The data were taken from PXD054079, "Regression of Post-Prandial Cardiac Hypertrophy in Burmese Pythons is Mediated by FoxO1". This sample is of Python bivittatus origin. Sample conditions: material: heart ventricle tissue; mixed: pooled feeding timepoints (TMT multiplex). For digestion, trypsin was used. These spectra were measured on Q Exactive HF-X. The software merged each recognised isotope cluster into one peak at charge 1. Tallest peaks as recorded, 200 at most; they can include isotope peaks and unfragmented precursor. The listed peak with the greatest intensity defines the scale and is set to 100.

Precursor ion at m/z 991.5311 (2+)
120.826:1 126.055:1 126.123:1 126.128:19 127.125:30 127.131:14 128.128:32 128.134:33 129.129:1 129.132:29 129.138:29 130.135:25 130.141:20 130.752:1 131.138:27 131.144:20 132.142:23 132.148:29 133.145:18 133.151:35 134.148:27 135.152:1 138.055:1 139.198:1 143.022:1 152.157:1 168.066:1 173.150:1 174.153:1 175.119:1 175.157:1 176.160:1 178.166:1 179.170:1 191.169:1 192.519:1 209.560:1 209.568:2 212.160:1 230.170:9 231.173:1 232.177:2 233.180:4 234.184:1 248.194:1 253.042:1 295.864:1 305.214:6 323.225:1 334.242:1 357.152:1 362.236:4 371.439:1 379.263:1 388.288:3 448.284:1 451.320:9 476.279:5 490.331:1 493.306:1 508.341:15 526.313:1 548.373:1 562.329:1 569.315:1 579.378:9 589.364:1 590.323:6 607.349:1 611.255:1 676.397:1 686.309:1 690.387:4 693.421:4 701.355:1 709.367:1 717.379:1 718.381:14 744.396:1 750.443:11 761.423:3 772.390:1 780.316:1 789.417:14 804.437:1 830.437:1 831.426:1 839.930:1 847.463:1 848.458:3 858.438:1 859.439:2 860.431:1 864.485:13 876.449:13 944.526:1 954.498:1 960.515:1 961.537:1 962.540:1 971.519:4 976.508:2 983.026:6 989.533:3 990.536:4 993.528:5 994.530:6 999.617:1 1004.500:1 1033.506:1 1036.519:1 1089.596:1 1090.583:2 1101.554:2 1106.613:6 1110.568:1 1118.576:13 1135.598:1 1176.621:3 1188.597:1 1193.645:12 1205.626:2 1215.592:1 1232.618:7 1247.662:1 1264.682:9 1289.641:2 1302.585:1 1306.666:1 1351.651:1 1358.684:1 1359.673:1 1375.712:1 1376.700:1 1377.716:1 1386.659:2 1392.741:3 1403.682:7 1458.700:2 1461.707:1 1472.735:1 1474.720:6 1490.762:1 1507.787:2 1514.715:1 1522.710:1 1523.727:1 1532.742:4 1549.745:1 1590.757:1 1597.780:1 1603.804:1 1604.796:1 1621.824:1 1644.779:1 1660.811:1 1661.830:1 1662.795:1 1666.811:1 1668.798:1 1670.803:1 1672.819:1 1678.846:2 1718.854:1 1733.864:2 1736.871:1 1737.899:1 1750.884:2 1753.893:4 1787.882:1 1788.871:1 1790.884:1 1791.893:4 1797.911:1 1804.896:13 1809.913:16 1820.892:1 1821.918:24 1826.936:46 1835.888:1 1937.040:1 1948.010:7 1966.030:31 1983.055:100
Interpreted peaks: 451.320: y1 +K[TMTpro]; 508.341: y2 +G; 579.378: y3 +A; 693.421: y4 +N; 750.443: y5 +G; 864.485: y6 +N; 993.528: y7 +E; 1106.613: y8 +L; 1193.645: y9 +S; 1264.682: y10 +A; 1392.741: y11 +Q; 362.236: b1 +[TMTpro]-G; 476.279: b2 +N; 590.323: b3 +N; 718.381: b4 +Q; 789.417: b5 +A; 876.449: b6 +S; 989.533: b7 +L; 1118.576: b8 +E; 1232.618: b9 +N; 1289.641: b10 +G; 1403.682: b11 +N; 1474.720: b12 +A; 490.331: y2-H2O; 676.397: y4-NH3; 847.463: y6-NH3; 976.508: y7-NH3; 1089.596: y8-NH3; 1176.621: y9-NH3; 1247.662: y10-NH3; 1375.712: y11-NH3; 1603.804: y13-NH3; 701.355: b4-NH3; 772.390: b5-NH3; 858.438: b6-H2O; 971.519: b7-H2O; 1101.554: b8-NH3; 1215.592: b9-NH3; 1386.659: b11-NH3; 1514.715: b13-NH3; 334.242: a1; 448.284: a2; 562.329: a3; 690.387: a4; 761.423: a5; 848.458: a6; 961.537: a7; 1090.583: a8; 983.026: precursor-NH3(2+); 357.152: int NNQ; 305.214: whole tag; 126.123: reporter; 126.128: reporter; 127.125: reporter; 127.131: reporter; 128.128: reporter; 128.134: reporter; 129.129: reporter; 129.132: reporter; 129.138: reporter; 130.135: reporter; 130.141: reporter; 131.138: reporter; 131.144: reporter; 132.142: reporter; 132.148: reporter; 133.145: reporter; 133.151: reporter; 134.148: reporter; 135.152: reporter; 990.536: b7 isotope; 994.530: y7 isotope; 1604.796: y13-NH3 isotope
ID: [TMTpro]-GNNQASLENGNAGK[TMTpro]
How sure: very high, 99%
Modifications: a TMTpro tag on the N-terminus and a TMTpro tag on K14; Elemental formula: C69[13C]14H138N22[15N]4O29; Protein: Superoxide dismutase [Cu-Zn] (SOD3, A0A9F2NWJ4); Observed mass: 1981.048 Da; Residues the ladder does not order: none